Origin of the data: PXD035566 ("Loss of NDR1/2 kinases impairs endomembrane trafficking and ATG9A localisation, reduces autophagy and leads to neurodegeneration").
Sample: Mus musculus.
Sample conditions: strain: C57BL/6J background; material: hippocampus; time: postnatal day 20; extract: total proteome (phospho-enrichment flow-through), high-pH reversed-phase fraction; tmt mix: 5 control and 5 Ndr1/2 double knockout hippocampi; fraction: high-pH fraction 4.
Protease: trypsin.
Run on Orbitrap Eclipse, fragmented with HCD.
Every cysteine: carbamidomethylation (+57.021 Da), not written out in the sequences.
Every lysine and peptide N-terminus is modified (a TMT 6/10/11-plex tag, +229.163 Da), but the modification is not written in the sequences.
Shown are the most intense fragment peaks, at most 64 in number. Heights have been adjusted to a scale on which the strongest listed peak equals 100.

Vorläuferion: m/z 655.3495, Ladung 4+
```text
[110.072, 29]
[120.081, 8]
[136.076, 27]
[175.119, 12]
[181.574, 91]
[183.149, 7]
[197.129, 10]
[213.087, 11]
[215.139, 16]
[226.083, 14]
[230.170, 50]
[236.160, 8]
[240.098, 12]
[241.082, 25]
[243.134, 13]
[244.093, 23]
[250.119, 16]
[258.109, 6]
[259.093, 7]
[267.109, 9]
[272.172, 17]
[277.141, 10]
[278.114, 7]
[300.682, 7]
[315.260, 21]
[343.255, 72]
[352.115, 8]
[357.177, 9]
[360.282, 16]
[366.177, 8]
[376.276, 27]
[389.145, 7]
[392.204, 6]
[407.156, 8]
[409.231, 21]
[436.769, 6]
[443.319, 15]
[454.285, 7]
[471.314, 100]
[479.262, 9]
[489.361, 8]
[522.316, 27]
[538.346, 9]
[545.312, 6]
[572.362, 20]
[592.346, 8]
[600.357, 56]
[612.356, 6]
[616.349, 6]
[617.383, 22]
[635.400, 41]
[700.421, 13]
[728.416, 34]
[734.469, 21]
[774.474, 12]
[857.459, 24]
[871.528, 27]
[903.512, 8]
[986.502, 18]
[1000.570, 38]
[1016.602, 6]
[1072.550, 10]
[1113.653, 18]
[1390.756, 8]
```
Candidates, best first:
1. LQEQEELENYIEHVLLHRP - 0.99
Monoisotopic mass: 2617.3703 Da
Error: -0.5 ppm
Share of listed intensity explained: 74%
Bonds covered: 15 of 18
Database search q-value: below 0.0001
Protein match: Neurosecretory protein VGF (Vgf, Q0VGU4)
Residues: 599-617
Organism: Mus musculus
Precursor neutral mass: 2617.369 Da
Fragment matches:
m/z 110.072: H immonium
m/z 136.076: Y immonium
m/z 215.139: internal EL-CO
m/z 226.083: internal EN-H2O
m/z 230.170: intact tag
m/z 240.098: internal QE-H2O
m/z 241.082: internal EE-H2O
m/z 243.134: internal EL
m/z 244.093: internal EN
m/z 250.119: internal NY-CO
m/z 258.109: internal QE
m/z 259.093: internal EE
m/z 267.109: internal EH
m/z 272.172: y2
m/z 278.114: internal NY
m/z 315.260: a1
m/z 343.255: b1
m/z 357.177: internal LEN
m/z 366.177: internal EHV
m/z 389.145: internal ENY-H2O
m/z 392.204: y3-NH3
m/z 407.156: internal ENY
m/z 409.231: y3
m/z 443.319: a2
m/z 454.285: b2-NH3
m/z 471.314: b2
m/z 479.262: internal IEHV
m/z 522.316: y4
m/z 572.362: a3
m/z 600.357: b3
m/z 635.400: y5
m/z 700.421: a4
m/z 728.416: b4
m/z 734.469: y6
m/z 857.459: b5
m/z 871.528: y7
m/z 986.502: b6
m/z 1000.570: y8
m/z 1113.653: y9
m/z 1390.756: y11